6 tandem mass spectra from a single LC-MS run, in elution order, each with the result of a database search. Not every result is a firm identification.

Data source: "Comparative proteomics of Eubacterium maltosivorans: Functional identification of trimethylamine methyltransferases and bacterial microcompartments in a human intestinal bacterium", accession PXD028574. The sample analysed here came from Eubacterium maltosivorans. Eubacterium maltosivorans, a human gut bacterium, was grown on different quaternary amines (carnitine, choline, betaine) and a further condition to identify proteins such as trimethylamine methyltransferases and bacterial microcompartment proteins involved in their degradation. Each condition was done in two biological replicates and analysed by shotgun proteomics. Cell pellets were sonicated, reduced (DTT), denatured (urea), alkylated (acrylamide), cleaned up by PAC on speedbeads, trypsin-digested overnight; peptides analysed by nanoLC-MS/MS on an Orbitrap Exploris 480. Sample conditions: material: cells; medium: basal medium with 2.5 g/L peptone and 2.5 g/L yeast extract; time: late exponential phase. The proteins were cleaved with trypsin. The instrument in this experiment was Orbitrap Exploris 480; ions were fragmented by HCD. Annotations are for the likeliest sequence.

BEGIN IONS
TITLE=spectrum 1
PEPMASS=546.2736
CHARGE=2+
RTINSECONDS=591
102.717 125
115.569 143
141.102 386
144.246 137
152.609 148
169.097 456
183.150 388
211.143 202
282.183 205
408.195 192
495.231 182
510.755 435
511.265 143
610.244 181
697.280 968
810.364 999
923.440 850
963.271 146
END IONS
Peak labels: y3 +SC[Propionamide]K 408.195 | y4 +S 495.231 | y5 +D 610.244 | y6 +S 697.280 | y7 +L 810.364 | y8 +I 923.440 | y9^2+ +P 510.755 | b2 +AP 169.097 | b3 +I 282.183 | a2 141.102 | internal PI-CO 183.150 | internal PI 211.143
Peptide candidates:
- APILSDSSC[Propionamide]K: 75%
Precursor neutral mass: 1090.533 Da

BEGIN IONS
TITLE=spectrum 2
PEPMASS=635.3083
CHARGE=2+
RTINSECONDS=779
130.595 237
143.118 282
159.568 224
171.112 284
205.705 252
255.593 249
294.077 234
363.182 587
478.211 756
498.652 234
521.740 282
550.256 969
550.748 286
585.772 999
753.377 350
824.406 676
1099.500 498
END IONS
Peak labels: y3 +GMR 363.182 | y4 +N[Deamidated] 478.211 | y6 +FK 753.377 | y7 +A 824.406 | y9^2+ +SM 521.740 | y10 +G 1099.500 | y10^2+ 550.256 | y11^2+ +A 585.772 | b2 +VA 171.112 | a2 143.118
Peptide candidates:
- VAGSMAFKN[Deamidated]GMR: 99%
Mods: deamidation on N9
Calculated mass: 1268.6006 Da
Precursor mass error: +1.2 ppm
Backbone bonds with an ion: 7 of 11
Protein: Elongation factor G (fusA, A0A4P9C8N5)
Precursor neutral mass: 1268.602 Da

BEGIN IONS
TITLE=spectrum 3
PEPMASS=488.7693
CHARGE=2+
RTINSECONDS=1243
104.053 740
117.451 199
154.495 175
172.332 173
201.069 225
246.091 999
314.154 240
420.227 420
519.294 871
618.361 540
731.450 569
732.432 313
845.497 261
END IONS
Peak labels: y3 +C[Propionamide]VK 420.227 | y4 +V 519.294 | y5 +V 618.361 | y6 +I 731.450 | y7 +N 845.497 | b2 +MN 246.091 | imm(M) 104.053
Peptide candidates:
- MNIVVC[Propionamide]VK: 75%
Precursor neutral mass: 975.524 Da

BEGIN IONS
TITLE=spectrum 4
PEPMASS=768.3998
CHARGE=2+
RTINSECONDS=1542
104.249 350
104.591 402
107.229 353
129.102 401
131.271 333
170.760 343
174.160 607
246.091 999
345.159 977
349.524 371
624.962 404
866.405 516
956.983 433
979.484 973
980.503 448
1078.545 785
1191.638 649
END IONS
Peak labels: y8 866.405 | y9 +I 979.484 | y10 +V 1078.545 | y11 +L 1191.638 | b2 +MN 246.091 | b3 +V 345.159 | y1-H2O 129.102
Peptide candidates:
- MNVLVINC[Propionamide]GSSSLK: 35%
Precursor neutral mass: 1534.785 Da

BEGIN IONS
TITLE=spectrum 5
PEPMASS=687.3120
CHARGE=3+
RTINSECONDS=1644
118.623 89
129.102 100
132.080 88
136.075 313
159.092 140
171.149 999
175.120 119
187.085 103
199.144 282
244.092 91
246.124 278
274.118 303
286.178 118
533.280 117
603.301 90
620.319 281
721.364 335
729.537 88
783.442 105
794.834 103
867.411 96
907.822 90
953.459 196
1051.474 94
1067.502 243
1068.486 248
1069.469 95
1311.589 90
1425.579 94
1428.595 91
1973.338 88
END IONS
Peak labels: y1 +R 175.120 | y4 +QMV 533.280 | y5 +S 620.319 | y6 +T 721.364 | y8 +S[Dehydrated]Y 953.459 | y9 +N 1067.502 | y12 +DNE 1425.579 | y13^2+ +Y 794.834 | b2 +VV 199.144 | b3 +S 286.178 | y5-NH3 603.301 | y7-NH3 867.411 | a2 171.149 | internal NE 244.092 | internal SW-CO 246.124 | internal SW 274.118 | imm(Y) 136.075 | imm(W) 159.092
Peptide candidates:
- VVSWYDNENS[Dehydrated]YTSQMVR: 85%
Mods: dehydration on S10
Calculated mass: 2058.9105 Da
Precursor mass error: +1.8 ppm
Backbone bonds with an ion: 10 of 16
Protein: Glyceraldehyde-3-phosphate dehydrogenase (gap, A0A4P9CD46)
Precursor neutral mass: 2058.914 Da

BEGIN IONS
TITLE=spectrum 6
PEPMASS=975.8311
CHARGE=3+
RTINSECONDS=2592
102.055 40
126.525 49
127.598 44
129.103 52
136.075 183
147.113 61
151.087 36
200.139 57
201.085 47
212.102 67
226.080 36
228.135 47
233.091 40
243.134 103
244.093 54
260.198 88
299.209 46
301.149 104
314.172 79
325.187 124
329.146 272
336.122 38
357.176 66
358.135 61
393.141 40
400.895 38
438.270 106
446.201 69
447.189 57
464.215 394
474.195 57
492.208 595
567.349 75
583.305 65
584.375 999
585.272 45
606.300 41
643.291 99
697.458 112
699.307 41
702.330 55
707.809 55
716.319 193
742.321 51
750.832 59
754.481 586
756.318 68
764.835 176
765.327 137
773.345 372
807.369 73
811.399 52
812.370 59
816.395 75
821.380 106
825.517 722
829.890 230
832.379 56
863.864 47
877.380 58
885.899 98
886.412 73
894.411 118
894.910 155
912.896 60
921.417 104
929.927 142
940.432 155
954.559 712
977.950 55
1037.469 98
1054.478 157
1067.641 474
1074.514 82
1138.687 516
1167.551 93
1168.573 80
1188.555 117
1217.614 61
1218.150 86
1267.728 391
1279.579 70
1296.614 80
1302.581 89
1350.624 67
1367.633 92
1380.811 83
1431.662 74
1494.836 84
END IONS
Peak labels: y1 +K 147.113 | y2 +L 260.198 | y5 +PNL 584.375 | y6 +L 697.458 | y7 +G 754.481 | y8 +A 825.517 | y9 +E 954.559 | y10 +L 1067.641 | y11 +A 1138.687 | y12 +E 1267.728 | y13 +L 1380.811 | y14 +N 1494.836 | b3 +YN[Deamidated]G 336.122 | b4 +G 393.141 | b5 +V 492.208 | b8 +PKD 832.379 | b10 +EL 1074.514 | b11 +N 1188.555 | b12 +N 1302.581 | b13 +E 1431.662 | b13^2+ 716.319 | b14^2+ +N 773.345 | b15^2+ +L 829.890 | b16^2+ +E 894.411 | b17^2+ +A 929.927 | y1-H2O 129.103 | y5-NH3 567.349 | b5-H2O 474.195 | b12-NH3^2+ 643.291 | b13-NH3^2+ 707.809 | b14-NH3^2+ 764.835 | b15-NH3^2+ 821.380 | b16-NH3^2+ 885.899 | b17-NH3^2+ 921.417 | b18-NH3^2+ 977.950 | a5 464.215 | internal LN-CO 200.139 | internal PN 212.102 | internal NE-H2O 226.080 | internal LN 228.135 | internal EL 243.134 | internal NE 244.093 | internal LEA 314.172 | internal LPN 325.187 | internal N[Deamidated]GGV 329.146 | internal ELN 357.176 | internal NNE 358.135 | internal LPNL 438.270 | internal PKDEL 583.305 | imm(E) 102.055 | imm(Y) 136.075 | b16^2+ isotope 894.910
Peptide candidates:
- YN[Deamidated]GGVPKDELNNENLEALEAGLPNLLK: 98%
Mods: deamidation on N2
Calculated mass: 2924.4767 Da
Precursor mass error: -1.8 ppm
Backbone bonds with an ion: 19 of 26
Protein: Formate--tetrahydrofolate ligase (fhs, A0A4P9C900)
Precursor neutral mass: 2924.471 Da